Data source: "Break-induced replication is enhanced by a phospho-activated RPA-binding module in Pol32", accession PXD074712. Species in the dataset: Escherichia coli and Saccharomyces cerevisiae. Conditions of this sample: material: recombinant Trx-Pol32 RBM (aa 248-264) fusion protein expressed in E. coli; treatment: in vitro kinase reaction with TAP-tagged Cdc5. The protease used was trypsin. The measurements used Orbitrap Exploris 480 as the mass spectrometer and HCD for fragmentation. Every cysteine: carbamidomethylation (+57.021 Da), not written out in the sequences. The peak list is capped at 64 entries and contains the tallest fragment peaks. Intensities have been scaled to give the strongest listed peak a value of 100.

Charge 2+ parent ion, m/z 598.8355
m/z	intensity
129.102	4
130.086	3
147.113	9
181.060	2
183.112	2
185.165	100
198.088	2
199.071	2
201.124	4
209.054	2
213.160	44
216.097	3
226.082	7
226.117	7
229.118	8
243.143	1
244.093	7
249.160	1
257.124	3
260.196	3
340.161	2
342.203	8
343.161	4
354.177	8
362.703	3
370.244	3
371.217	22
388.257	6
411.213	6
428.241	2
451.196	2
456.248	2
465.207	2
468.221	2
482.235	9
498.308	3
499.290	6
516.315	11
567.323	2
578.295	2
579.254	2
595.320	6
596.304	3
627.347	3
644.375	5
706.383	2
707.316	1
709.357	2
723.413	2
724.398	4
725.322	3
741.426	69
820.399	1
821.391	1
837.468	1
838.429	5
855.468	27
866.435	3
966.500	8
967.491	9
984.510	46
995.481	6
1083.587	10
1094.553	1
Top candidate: IVENPQQQLK
Conf.: 0.99
Modifications: none
Formula: C52H89N15O17
Theoretical neutral mass: 1195.6561 Da
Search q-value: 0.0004
Protein: PTS system galactitol-specific EIIA component (gatA, P69814)
Location: 102-111
Organism: Escherichia coli
Stretches of unproven order: none
Annotation: y1-H2O at 129.102, y1-NH3 at 130.086, y1 at 147.113, a2 at 185.165, int VE-CO at 201.124, b2 at 213.160, int EN-CO at 216.097, int EN-H2O at 226.082, int PQ at 226.117, int VE at 229.118, int EN at 244.093, int QQ at 257.124, y2 at 260.196, int NPQ at 340.161, b3 at 342.203, int VEN at 343.161, int PQQ at 354.177, y6-NH3^2 at 362.703, y3-H2O at 370.244, y6^2 at 371.217, y3 at 388.257, y7^2 at 428.241, b4 at 456.248, int NPQQ at 468.221, int PQQQ at 482.235, y4-NH3 at 499.290, y4 at 516.315, int PQQQL at 595.320, y5-NH3 at 627.347, y5 at 644.375, y6-NH3 at 724.398, y6 at 741.426, y7 at 855.468, y8-H2O at 966.500, y8-NH3 at 967.491, y8 at 984.510, y9 at 1083.587